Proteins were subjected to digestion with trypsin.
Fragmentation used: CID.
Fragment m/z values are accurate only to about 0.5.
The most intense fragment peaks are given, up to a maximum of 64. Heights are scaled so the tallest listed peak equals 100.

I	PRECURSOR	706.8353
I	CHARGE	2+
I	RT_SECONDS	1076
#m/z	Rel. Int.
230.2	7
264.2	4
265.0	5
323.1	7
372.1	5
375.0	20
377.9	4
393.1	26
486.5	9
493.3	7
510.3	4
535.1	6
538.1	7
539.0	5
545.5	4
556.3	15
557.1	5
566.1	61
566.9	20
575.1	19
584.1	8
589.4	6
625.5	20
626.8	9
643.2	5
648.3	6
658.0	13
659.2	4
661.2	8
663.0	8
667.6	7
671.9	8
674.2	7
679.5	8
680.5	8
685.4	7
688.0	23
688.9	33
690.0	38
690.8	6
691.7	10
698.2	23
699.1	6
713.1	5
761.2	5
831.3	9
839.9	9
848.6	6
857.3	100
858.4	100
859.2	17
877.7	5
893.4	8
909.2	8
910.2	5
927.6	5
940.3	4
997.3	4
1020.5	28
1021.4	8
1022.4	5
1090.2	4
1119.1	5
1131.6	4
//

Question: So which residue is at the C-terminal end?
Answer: K = lysine.

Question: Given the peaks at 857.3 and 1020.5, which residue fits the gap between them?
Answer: The distance between the peaks is 163.2, which fits the residue mass of tyrosine (Y), 163.1.

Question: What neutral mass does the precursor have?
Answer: 1411.656 Da, which is the difference m/z − 1.00728 multiplied by 2.

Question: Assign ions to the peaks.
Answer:
486.5  y4
857.3  y7 +PC[Carbamidomethyl]N
1020.5  y8 +Y
575.1  y9^2 +Q
265.0  b2 +YT
393.1  b3 +Q
556.3  b4 +Y
1131.6  y9-NH3
375.0  b3-H2O
909.2  b7-H2O
1021.4  y8 13C

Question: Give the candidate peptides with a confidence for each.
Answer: YTQYPC[Carbamidomethyl]NPNKK
Conf.: very strong, 98%
Alternatives: none found